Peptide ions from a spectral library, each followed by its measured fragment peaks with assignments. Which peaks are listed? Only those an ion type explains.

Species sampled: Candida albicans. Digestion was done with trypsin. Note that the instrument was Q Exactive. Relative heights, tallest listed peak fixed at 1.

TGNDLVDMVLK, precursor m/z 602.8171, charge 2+
86.097 (1.000) imm(L/I)
129.103 (0.479) y1-H2O
84.082 (0.307) imm(K-NH3)
704.401 (0.274) y6
605.336 (0.173) y5
147.113 (0.163) y1
159.077 (0.111) b2
817.482 (0.106) y7
932.503 (0.084) y8
260.197 (0.080) y2
346.143 (0.075) internal-VDM
388.146 (0.058) b4
490.305 (0.057) y4
242.187 (0.039) y2-H2O
287.099 (0.038) internal-GND
359.266 (0.036) y3
88.040 (0.035) imm(D)
343.162 (0.034) internal-NDL
104.053 (0.034) imm(M)
273.121 (0.031) b3
371.119 (0.030) b4-NH3
Reliability: almost certain

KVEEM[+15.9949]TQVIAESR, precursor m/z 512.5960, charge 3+
575.312 (1.000) y5
462.230 (0.691) y4
262.151 (0.414) y2
674.380 (0.370) y6
422.698 (0.250) b7-H2O++
175.119 (0.176) y1
391.191 (0.170) y3
Reliability: almost certain

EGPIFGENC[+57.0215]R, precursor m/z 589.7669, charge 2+
782.324 (1.000) y6
635.256 (0.838) y5
86.097 (0.364) imm(L/I)
266.113 (0.203) b3-H2O
175.119 (0.146) y1
84.045 (0.083) imm(E-H2O)
120.081 (0.078) imm(F)
449.195 (0.078) y3
895.406 (0.074) y7
379.197 (0.049) b4-H2O
578.238 (0.046) y4
102.056 (0.043) a1
187.072 (0.036) b2
Reliability: almost certain